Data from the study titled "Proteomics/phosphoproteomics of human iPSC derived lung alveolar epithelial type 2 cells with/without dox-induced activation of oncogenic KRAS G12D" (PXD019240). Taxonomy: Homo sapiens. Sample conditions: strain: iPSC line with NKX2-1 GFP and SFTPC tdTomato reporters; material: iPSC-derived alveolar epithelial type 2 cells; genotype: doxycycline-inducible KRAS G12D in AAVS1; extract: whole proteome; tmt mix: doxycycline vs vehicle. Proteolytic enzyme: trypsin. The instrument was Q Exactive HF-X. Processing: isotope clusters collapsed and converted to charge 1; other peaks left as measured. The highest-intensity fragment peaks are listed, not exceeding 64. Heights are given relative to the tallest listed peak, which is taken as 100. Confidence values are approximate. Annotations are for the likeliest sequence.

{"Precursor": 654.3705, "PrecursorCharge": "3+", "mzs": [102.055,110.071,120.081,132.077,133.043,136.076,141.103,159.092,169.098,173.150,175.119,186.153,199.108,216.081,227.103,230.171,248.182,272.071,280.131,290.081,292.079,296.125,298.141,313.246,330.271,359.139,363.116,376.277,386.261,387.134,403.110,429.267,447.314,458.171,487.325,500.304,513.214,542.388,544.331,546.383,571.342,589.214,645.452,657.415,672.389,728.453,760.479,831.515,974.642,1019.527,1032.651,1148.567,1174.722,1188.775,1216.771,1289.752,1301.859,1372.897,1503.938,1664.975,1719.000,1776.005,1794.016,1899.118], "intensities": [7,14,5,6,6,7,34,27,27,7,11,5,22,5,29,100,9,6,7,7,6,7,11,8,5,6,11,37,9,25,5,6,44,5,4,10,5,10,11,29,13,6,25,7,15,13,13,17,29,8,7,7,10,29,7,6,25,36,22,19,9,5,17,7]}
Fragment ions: y1 (376.28), y2 (447.31), y3 (546.38), y4 (645.45), y5 (760.48), y6 (831.52), y7 (1188.78), y8 (1301.86), y9 (1372.90), y10 (1503.94), b2 (169.10), b3 (298.14), b4 (458.17), b5 (589.21), b3-H2O (280.13), a2 (141.10), int. C[Carbamidomethyl]MA (363.12), int. PEC[Carbamidomethyl] (387.13), int. ALK[TMT6plex] (542.39), int. K[TMT6plex]AD (544.33), int. LK[TMT6plex]AD (657.42), imm(E) (102.06), imm(C(cam)) (133.04), tag ion (230.17)
Sequence: APEC[Carbamidomethyl]MALK[TMT6plex]ADVVAK[TMT6plex] (0.99)
Matched intensity: 58%; Backbone bonds with an ion: 12 of 13; Protein: Structural maintenance of chromosomes protein 6 (SMC6, Q96SB8); Protein's organism: Homo sapiens; Measured neutral mass: 1960.090 Da